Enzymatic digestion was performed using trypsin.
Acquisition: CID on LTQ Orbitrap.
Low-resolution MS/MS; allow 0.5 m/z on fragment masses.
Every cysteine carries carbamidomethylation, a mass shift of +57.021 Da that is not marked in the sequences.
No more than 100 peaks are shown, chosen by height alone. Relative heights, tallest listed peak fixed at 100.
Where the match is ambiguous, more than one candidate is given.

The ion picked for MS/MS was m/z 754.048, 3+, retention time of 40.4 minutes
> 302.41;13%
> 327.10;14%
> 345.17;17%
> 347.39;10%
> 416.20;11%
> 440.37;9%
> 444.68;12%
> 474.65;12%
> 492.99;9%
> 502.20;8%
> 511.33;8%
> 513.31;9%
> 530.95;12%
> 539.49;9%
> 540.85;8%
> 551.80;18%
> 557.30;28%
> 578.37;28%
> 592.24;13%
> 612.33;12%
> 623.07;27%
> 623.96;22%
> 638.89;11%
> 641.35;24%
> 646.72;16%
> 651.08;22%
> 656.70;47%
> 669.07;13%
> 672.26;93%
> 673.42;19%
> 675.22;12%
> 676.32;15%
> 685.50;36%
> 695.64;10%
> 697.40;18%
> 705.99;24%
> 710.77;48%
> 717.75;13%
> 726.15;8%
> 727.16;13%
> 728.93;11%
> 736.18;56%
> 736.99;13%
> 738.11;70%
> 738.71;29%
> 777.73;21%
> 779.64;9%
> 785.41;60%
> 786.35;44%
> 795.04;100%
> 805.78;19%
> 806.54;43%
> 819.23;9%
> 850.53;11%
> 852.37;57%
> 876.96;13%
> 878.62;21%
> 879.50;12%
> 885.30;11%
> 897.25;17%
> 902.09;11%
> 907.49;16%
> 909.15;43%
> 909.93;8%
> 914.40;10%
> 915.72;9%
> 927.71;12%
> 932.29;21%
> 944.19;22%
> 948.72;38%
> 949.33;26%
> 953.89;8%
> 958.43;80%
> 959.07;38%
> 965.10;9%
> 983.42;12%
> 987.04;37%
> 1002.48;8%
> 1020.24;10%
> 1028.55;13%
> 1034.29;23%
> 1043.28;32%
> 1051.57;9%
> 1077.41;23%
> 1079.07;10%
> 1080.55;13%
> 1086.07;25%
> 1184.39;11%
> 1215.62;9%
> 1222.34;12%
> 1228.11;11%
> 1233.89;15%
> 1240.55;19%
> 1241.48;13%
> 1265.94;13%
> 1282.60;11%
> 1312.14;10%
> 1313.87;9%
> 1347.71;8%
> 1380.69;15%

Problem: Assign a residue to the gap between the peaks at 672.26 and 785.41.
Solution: The gap comes to 113.15. The residue that fits is leucine or isoleucine (L/I), residue mass 113.08.

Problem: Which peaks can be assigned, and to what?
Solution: 345.17 = y3 +GLR, 557.30 = y5 +IV, 672.26 = y6 +D, 785.41 = y7 +L, 539.49 = y9(2+) +EY, 1240.55 = y10 +Y, 959.07 = y16(2+), 949.33 = b8, 592.24 = b10(2+) +AY, 738.11 = b12(2+) +EY, 795.04 = b13(2+) +L, 852.37 = b14(2+) +D, 909.15 = b15(2+) +I, 958.43 = b16(2+) +V, 987.04 = b17(2+) +G, 1043.28 = b18(2+) +L, 932.29 = b8-NH3, 1002.48 = b9-H2O, 327.10 = b3-NH3 or y3-H2O, 656.70 = b11(2+) or y11(2+), 673.42 = y6 isotope, 1241.48 = y10 isotope

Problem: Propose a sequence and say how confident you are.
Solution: SKKEAEEM[+15.9949]AYEYLDIVGLR (confident, 99%)

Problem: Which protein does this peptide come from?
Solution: Putative glutamine transport system ATP-binding protein (C8U37_11424, A0A2T5IHM0), residues 108 to 126.

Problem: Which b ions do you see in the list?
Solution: b8, b10, b12, b13, b14, b15, b16, b17 and b18.

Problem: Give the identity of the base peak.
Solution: Peak at m/z 795.04, assigned b13(2+): the first 13 residues (SKKEAEEMAYEYL), charge 2+.

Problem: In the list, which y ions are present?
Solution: y3, y5, y6, y7, y9, y10 and y16.